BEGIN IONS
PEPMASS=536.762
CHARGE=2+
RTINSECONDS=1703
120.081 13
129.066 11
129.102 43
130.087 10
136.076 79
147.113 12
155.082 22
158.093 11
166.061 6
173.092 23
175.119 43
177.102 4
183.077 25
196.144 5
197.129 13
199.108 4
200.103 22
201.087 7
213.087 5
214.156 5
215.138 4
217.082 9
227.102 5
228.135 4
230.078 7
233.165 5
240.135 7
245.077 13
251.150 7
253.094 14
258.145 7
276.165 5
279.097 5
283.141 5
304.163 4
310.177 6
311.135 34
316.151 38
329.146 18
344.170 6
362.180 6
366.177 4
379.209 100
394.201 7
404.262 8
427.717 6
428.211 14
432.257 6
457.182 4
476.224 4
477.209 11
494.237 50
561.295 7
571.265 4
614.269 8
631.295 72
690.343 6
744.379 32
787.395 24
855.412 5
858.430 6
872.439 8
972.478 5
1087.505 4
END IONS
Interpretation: EAQIHDGFR
Posterior probability: 99%
Mods: none | Matched intensity: 60% | Backbone bonds with an ion: 6 of 8 | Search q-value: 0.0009 | Measured neutral mass: 1071.509 Da | Termini: one end was not made by the enzyme | Order taken from the database: E1-A2, G7-F8
Fragment annotation:
* 120.08 = imm F
* 158.09 = y1-NH3
* 173.09 = a2
* 175.12 = y1
* 183.08 = b2-H2O
* 200.10 = internal AQ
* 201.09 = b2
* 251.15 = internal IH
* 253.09 = internal HD
* 311.14 = b3-H2O
* 316.15 = y5^2+
* 329.15 = b3
* 362.18 = y3-NH3
* 366.18 = internal IHD
* 379.21 = y3
* 427.72 = y7-H2O^2+
* 428.21 = y7-NH3^2+
* 457.18 = internal HDGF
* 476.22 = y4-H2O
* 477.21 = y4-NH3
* 494.24 = y4
* 614.27 = y5-NH3
* 631.30 = y5
* 744.38 = y6
* 855.41 = y7-NH3
* 872.44 = y7

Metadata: The proteins underwent trypsin digestion. Fragment spectra were generated by HCD and measured on Q Exactive.